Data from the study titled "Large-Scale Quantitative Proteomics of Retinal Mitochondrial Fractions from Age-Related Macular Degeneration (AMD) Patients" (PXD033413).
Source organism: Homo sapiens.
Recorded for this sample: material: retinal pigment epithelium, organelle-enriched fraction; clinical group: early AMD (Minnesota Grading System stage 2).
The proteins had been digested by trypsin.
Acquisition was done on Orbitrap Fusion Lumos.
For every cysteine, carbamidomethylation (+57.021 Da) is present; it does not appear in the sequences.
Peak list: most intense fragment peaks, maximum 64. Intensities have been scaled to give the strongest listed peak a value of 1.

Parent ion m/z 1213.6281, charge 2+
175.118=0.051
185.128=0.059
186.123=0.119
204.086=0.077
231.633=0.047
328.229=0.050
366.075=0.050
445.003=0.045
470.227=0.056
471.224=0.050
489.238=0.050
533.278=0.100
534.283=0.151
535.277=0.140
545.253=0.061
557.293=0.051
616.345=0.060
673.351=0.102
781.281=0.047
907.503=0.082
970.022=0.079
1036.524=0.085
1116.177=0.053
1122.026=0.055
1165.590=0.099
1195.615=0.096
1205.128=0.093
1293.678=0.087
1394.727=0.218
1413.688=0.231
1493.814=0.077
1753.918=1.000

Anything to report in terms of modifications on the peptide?
Nope.

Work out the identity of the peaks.
175.118	y1
185.128	b2
186.123	internal-GK
470.227	b5-H2O
545.253	b6
673.351	b7
907.503	y7
970.022	y16++
1036.524	y8
1165.590	y9
1205.128	precursor-NH3++
1293.678	y10
1394.727	y11
1493.814	y12
1753.918	y14

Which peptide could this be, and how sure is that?
ALSSEGKPYVTKEELYQNLTR (99%)